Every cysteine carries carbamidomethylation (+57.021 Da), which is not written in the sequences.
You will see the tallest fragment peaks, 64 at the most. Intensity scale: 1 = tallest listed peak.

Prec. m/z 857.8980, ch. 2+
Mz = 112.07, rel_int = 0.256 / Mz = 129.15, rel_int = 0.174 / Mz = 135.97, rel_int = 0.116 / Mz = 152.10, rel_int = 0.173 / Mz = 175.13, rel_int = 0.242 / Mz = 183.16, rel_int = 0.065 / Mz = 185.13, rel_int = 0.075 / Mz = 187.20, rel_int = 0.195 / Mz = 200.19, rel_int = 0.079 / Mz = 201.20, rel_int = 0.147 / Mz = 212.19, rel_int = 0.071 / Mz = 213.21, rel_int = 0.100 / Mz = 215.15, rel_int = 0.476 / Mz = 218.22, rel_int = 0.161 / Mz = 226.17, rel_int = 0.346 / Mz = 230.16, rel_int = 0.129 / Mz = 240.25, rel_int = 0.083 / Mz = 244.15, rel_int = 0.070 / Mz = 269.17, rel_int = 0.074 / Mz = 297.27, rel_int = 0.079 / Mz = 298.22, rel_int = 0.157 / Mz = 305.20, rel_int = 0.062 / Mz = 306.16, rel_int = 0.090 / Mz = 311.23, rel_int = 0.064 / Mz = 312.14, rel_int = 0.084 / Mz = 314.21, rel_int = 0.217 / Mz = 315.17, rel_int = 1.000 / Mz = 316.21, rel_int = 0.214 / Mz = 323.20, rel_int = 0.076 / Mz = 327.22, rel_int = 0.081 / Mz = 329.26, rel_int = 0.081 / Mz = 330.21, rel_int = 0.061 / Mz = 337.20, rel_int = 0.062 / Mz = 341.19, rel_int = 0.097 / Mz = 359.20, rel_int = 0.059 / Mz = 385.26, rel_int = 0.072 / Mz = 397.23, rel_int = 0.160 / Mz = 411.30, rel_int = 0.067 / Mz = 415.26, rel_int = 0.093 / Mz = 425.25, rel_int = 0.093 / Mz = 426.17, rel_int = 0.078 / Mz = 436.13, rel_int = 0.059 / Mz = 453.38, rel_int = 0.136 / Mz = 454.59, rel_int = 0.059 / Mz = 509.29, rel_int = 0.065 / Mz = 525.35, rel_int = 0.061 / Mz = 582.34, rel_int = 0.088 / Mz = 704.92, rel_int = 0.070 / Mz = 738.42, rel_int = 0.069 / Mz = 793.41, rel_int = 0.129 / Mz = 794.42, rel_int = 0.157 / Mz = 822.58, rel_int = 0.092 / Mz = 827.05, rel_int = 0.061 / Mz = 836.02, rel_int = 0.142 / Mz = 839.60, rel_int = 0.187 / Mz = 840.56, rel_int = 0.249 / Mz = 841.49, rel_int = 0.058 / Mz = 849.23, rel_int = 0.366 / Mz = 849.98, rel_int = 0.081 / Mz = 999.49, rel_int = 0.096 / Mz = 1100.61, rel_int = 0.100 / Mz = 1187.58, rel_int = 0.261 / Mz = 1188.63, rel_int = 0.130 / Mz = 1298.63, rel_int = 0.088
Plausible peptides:
- KAN(deam)TSSMDYYHQLR [20%]
- KANTSSMDYYHQ(deam)LR [10%]
Measured neutral mass: 1713.781 Da
Ion assignments under the best match: 135.97 (immonium Y) | 175.13 (y1+) | 183.16 (b2-NH3+) | 200.19 (b2+) | 297.27 (b3-H2O+) | 298.22 (b3-NH3+) | 315.17 (b3+) | 849.23 (prec-H2O++) | 999.49 (b9+)

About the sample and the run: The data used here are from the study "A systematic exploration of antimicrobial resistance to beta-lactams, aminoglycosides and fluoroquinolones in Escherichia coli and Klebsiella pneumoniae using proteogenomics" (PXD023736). Sampled organism(s): Escherichia coli. Conditions of this sample: material: cell pellet; medium: Mueller-Hinton II broth; time: overnight culture. The peptides result from digestion with trypsin. The measurements used Orbitrap Fusion Lumos as the mass spectrometer and HCD for fragmentation. Fragment masses are of low resolution, good to about 0.5 m/z.